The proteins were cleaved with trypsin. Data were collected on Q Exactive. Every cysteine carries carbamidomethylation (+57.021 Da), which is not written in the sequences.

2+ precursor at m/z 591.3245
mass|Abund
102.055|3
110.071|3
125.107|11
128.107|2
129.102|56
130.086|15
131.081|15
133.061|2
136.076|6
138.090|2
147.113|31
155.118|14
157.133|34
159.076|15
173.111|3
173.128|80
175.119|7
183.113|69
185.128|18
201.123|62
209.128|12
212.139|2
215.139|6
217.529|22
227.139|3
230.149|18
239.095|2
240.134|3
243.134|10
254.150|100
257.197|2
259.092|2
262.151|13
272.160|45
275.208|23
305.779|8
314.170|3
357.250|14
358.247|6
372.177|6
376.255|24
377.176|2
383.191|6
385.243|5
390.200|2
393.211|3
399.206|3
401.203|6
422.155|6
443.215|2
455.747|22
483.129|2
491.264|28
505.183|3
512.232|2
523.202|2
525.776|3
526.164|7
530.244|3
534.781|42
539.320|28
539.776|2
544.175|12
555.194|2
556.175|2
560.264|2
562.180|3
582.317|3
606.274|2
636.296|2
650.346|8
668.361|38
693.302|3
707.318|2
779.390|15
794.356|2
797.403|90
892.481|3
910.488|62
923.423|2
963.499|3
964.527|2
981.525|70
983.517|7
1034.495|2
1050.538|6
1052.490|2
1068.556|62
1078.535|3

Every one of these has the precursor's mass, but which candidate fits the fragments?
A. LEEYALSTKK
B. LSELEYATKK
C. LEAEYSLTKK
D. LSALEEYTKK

LSALEEYTKK (D). Matched b and y ions stand at 8 for A, 8 for B, 10 for C and 16 for D.

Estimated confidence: almost certain
What each peak is: y1 (147.113), y2 (275.208), y3 (376.255), y4 (539.320), y5 (668.361), y6 (797.403), y6++ (399.206), y7 (910.488), y7++ (455.747), y8 (981.525), y8++ (491.264), y9 (1068.556), y9++ (534.781), b2 (201.123), b3 (272.160), b4 (385.243), y1-H2O (129.102), y1-NH3 (130.086), y2-H2O (257.197), y3-H2O (358.247), y5-H2O (650.346), y6-H2O (779.390), y6-H2O++ (390.200), y7-H2O (892.481), y9-H2O (1050.538), y9-H2O++ (525.776), b2-H2O (183.113), b3-H2O (254.150), a2 (173.128), a4 (357.250), prec-H2O++ (582.317), internal-SA-CO (131.081), internal-AL-CO (157.133), internal-SA (159.076), internal-AL (185.128), internal-TK-H2O (212.139), internal-LE-CO (215.139), internal-TK (230.149), internal-LE (243.134), internal-EE (259.092), internal-ALE (314.170), internal-LEE (372.177), internal-YTK (393.211), internal-SALE (401.203), internal-EEY (422.155), internal-ALEE (443.215), internal-EEYT (523.202), immonium E (102.055), immonium Y (136.076)